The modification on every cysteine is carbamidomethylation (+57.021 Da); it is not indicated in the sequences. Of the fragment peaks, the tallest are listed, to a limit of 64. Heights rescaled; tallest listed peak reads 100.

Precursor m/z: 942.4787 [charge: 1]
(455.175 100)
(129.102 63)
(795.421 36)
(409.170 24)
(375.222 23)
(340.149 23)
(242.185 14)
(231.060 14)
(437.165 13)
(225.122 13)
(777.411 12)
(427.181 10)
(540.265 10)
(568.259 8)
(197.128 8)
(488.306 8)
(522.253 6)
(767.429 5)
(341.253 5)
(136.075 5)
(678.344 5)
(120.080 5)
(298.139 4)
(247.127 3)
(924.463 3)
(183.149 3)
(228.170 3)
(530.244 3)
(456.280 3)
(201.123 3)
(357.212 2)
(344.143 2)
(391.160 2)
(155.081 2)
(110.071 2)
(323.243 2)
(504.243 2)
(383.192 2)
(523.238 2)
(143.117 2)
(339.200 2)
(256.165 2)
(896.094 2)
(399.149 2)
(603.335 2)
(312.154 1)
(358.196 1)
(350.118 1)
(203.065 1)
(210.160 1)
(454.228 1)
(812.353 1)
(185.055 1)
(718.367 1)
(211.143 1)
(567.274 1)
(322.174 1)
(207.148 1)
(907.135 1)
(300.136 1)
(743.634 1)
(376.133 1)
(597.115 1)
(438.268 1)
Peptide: [-17.0265]-QLDDLKVE
Estimated probability: 99%
Also possible: none in contention
Molecular formula: C41H67N9O16
Cleavages seen: 6 of 7
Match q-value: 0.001
Peak identities: 197.13 [a2]; 203.07 [int(DD-CO)]; 225.12 [b2]; 228.17 [int(KV)]; 231.06 [int(DD)]; 242.19 [int(LK)]; 247.13 [y2]; 312.15 [a3]; 340.15 [b3]; 341.25 [int(LKV)]; 344.14 [int(LDD)]; 357.21 [y3-H2O]; 375.22 [y3]; 427.18 [a4]; 437.17 [b4-H2O]; 455.18 [b4]; 456.28 [int(DLKV)]; 488.31 [y4]; 540.27 [a5]; 568.26 [b5]; 603.34 [y5]; 678.34 [b6-H2O]; 767.43 [a7]; 777.41 [b7-H2O]; 795.42 [b7]; 924.46 [precursor-H2O]

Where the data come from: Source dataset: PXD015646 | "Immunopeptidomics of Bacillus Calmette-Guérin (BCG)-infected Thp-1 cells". Sample details: organism: Homo sapiens infected with Mycobacterium bovis BCG; strain: THP-1; material: macrophage-like cells (PMA-differentiated); treatment: infection with BCG-GFP; extract: HLA class I-bound peptides (W6/32 immunoprecipitation); fraction: pooled odd HPLC fractions. Protease digestion: not performed. MS used: Orbitrap Fusion Lumos.